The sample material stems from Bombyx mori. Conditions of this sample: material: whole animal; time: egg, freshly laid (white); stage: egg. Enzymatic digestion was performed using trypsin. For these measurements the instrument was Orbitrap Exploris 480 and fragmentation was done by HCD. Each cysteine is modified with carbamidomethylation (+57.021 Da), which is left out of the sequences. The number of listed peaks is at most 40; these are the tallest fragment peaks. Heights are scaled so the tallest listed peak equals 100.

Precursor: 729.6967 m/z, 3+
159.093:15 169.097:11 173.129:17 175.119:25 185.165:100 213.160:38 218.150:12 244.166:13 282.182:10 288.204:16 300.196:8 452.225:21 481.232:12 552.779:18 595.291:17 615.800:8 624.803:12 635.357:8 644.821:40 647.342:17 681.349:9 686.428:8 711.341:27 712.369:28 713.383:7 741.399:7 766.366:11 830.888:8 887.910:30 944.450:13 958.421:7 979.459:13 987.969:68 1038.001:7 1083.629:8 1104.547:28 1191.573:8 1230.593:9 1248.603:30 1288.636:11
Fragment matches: y1 +R (175.119), y3 +NY (452.225), y7^2+ (481.232), y9^2+ +ID (595.291), y12^2+ +NLD (766.366), y13^2+ +E (830.888), y14^2+ +N (887.910), y15^2+ +L (944.450), y16^2+ +S (987.969), b2 +LV (213.160), b3 +S (300.196), y16-NH3^2+ (979.459), b3-H2O (282.182), a2 (185.165)
Putative IDs:
1) LVSLNENLDIDRTHDNYR [99%]
Formula: C92H147N29O33; Calculated monoisotopic mass: 2186.0716 Da; Precursor mass error: -1.5 ppm; Explained intensity: 49%; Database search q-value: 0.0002; Stretches of unproven order: L1-V2, N7-D9, I10-D11, R12-D15, N16-Y17